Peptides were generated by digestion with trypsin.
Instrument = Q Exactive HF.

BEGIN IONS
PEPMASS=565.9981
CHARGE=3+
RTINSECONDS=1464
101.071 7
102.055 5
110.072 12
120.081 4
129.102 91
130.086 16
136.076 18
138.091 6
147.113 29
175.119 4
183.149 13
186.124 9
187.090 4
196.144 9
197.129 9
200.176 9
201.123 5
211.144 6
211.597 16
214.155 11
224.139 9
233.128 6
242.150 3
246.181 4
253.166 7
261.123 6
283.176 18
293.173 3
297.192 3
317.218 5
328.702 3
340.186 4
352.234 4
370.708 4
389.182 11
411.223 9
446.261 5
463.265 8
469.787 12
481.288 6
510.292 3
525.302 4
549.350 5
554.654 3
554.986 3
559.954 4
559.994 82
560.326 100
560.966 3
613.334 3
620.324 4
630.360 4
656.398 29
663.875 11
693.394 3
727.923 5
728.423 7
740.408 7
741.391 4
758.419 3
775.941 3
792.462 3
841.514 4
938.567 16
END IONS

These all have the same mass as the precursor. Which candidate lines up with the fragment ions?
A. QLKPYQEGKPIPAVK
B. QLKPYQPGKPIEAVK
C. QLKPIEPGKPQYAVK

Pick B, QLKPYQPGKPIEAVK. Matches among the b and y ions: 10 for A, 14 for B and 6 for C.

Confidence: 0.99
Annotation: 101.071 is a1; 102.055 is imm. E; 129.102 is y1-H2O; 130.086 is y1-NH3; 136.076 is imm. Y; 147.113 is y1; 183.149 is int. PI-CO; 186.124 is int. GK; 211.144 is int. PI; 214.155 is a2; 224.139 is b2-H2O; 233.128 is int. PY-CO; 242.150 is b2; 246.181 is y2; 261.123 is int. PY; 283.176 is int. PGK; 317.218 is y3; 328.702 is y6^2; 340.186 is int. PIE; 352.234 is b3-H2O; 370.708 is b6-H2O^2; 389.182 is int. PYQ; 411.223 is int. PIEA; 446.261 is y4; 469.787 is y9^2; 510.292 is int. PIEAV; 525.302 is y10-NH3^2; 559.994 is precursor-H2O^3; 560.326 is precursor-NH3^3; 613.334 is b5-NH3; 630.360 is b5; 656.398 is y6; 663.875 is y12^2; 727.923 is y13^2; 728.423 is y13^2+i; 740.408 is b6-H2O; 741.391 is b6-NH3; 758.419 is b6; 841.514 is y8; 938.567 is y9